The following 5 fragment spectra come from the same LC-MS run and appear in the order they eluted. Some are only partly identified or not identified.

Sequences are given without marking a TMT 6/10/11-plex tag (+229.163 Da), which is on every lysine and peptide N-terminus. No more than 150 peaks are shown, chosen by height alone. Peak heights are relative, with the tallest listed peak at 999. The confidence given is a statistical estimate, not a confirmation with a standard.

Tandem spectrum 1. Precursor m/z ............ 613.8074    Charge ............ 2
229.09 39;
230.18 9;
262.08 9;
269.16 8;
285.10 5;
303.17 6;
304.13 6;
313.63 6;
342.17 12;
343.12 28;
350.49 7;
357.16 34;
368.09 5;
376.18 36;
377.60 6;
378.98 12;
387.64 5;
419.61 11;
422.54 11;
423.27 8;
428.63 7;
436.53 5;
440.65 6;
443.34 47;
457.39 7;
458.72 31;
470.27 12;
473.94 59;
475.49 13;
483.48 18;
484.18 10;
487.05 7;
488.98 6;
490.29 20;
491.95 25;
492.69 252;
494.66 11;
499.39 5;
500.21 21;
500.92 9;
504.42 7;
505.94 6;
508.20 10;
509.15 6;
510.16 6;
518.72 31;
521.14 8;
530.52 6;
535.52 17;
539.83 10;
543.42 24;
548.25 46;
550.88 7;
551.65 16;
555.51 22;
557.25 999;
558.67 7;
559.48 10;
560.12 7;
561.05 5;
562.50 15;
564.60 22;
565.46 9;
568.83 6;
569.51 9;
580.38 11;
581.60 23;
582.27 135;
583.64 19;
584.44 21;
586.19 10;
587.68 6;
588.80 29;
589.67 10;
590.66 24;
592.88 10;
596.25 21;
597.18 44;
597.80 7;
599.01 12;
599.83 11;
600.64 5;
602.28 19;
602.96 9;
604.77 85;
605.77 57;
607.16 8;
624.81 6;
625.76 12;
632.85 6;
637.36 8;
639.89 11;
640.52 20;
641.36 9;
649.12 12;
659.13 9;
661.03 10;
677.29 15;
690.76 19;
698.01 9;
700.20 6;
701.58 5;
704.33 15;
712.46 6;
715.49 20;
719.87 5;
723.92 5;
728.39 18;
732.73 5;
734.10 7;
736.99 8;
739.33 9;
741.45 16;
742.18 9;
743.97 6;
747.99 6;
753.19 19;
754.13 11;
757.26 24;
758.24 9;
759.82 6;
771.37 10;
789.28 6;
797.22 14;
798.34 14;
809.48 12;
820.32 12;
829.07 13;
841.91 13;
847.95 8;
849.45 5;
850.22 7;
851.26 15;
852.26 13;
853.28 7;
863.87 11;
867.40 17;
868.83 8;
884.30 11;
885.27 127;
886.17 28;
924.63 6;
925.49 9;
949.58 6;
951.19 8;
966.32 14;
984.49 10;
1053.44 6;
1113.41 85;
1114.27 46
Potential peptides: none found
Measured neutral mass: 1225.600 Da

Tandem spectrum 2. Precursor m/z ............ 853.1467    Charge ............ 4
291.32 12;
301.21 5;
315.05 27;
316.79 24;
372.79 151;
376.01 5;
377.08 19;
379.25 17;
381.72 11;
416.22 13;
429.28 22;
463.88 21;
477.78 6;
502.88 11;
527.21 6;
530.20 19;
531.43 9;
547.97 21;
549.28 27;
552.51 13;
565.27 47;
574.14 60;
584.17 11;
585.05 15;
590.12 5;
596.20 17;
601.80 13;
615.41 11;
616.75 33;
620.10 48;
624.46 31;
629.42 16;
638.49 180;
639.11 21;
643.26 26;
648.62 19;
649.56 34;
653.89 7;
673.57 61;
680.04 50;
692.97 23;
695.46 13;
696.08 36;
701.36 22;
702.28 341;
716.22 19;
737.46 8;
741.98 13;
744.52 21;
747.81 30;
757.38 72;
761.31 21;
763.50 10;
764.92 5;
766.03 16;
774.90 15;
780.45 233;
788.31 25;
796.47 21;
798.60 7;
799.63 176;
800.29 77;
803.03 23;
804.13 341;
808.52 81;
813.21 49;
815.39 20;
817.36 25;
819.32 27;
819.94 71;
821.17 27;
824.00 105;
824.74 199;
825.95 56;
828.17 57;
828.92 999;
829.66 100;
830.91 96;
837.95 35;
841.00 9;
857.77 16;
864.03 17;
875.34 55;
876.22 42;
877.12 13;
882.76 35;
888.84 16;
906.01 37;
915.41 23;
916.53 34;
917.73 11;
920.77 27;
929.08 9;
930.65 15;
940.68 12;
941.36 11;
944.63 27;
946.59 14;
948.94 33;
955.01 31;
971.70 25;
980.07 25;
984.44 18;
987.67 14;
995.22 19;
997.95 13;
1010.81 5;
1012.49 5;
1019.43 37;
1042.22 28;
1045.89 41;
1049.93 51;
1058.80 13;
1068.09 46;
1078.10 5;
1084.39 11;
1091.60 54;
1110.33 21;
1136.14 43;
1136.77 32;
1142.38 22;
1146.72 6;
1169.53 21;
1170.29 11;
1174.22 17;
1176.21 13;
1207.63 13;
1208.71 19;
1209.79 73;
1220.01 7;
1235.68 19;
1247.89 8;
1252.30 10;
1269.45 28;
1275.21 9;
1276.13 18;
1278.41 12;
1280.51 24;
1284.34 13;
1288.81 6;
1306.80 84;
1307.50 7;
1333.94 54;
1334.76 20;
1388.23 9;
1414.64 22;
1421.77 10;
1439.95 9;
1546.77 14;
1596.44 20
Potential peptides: none found
Measured neutral mass: 3408.558 Da

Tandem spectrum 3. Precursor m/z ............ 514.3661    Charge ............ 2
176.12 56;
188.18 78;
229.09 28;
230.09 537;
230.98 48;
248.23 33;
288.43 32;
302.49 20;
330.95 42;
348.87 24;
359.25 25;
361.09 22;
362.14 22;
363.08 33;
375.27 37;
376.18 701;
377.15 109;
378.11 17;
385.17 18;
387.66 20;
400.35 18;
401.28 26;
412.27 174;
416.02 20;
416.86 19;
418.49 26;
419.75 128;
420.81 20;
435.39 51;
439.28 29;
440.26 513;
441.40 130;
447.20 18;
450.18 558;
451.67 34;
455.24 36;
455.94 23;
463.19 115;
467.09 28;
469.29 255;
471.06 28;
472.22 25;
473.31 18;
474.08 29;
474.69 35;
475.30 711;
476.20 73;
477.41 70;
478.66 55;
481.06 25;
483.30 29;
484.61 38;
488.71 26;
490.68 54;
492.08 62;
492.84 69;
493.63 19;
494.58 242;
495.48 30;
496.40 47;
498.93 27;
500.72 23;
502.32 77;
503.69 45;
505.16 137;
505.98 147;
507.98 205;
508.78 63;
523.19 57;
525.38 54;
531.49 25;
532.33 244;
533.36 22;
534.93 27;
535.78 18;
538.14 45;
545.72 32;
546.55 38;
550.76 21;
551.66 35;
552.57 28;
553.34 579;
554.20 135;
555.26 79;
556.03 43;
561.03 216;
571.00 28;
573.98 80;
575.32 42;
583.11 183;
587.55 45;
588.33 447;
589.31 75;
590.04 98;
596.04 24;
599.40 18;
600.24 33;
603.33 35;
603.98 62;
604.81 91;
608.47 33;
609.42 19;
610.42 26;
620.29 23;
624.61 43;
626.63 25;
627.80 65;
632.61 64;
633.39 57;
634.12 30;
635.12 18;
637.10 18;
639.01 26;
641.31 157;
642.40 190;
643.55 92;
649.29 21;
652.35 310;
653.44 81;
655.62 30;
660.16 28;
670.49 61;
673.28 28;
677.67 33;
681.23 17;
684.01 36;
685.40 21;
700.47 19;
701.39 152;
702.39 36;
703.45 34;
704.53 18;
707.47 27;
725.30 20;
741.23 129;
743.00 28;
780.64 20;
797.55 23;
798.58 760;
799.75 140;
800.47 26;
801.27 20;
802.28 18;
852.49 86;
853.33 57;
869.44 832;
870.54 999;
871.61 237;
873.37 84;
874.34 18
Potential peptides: unassigned
Measured neutral mass: 1026.718 Da

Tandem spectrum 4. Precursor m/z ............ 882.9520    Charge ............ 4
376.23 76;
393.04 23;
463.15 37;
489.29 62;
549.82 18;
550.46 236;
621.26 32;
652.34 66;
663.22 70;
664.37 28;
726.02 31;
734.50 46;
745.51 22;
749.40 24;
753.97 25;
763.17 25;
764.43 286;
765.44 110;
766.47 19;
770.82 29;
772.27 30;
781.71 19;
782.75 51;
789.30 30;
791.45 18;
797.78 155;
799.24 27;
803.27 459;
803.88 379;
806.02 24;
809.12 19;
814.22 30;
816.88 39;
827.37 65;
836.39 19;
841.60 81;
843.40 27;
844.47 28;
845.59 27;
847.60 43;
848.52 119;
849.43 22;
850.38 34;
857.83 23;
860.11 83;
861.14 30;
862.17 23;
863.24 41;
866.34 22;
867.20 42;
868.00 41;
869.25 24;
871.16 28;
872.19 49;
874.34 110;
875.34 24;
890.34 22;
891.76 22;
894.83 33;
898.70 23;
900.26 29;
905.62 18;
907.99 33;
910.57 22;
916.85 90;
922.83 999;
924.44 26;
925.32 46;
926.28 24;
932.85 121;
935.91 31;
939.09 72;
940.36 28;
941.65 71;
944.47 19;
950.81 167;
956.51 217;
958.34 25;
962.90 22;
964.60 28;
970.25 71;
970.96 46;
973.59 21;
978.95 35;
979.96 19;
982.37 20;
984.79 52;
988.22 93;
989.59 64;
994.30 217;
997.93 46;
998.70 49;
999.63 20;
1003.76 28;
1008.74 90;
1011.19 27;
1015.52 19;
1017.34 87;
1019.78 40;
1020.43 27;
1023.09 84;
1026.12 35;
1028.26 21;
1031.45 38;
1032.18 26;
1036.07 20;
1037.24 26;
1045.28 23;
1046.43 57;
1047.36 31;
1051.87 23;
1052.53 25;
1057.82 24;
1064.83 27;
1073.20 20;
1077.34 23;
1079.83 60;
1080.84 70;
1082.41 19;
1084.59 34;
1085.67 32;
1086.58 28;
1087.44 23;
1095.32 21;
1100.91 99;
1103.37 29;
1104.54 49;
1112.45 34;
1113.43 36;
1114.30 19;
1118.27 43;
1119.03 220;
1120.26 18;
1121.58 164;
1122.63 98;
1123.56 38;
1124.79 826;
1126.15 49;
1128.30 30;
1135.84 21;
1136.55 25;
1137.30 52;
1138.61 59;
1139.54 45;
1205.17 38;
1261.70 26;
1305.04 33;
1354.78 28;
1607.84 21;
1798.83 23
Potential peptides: no peptide assigned
Measured neutral mass: 3527.779 Da

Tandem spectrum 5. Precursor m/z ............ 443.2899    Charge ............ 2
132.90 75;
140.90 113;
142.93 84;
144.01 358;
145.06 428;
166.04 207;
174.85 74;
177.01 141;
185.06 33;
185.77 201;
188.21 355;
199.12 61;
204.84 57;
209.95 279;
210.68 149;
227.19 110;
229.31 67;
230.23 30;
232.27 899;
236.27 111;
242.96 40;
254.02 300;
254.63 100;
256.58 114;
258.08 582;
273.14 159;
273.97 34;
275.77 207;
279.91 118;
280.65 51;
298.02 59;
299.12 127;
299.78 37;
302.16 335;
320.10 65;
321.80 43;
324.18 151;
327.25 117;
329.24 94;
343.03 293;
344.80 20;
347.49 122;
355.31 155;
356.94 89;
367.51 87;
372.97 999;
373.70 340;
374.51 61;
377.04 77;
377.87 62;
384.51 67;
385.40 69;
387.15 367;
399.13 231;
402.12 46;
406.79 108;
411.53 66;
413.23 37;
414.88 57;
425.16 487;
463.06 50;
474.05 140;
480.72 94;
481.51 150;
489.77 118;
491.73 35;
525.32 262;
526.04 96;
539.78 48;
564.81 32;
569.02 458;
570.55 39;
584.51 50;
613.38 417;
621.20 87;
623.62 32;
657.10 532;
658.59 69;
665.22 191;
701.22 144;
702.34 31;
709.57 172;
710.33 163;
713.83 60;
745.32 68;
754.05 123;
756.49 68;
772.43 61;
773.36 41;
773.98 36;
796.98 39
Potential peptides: unidentified
Measured neutral mass: 884.565 Da

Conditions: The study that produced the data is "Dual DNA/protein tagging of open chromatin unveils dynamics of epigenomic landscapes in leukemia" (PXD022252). The sample was prepared from Homo sapiens. The sample: material: nuclear lysate; extract: streptavidin enrichment of biotin-tagged chromatin proteins. The enzyme used for digestion was trypsin. Instrument: LTQ Orbitrap, CID. Expect fragment mass errors of up to 0.5 m/z.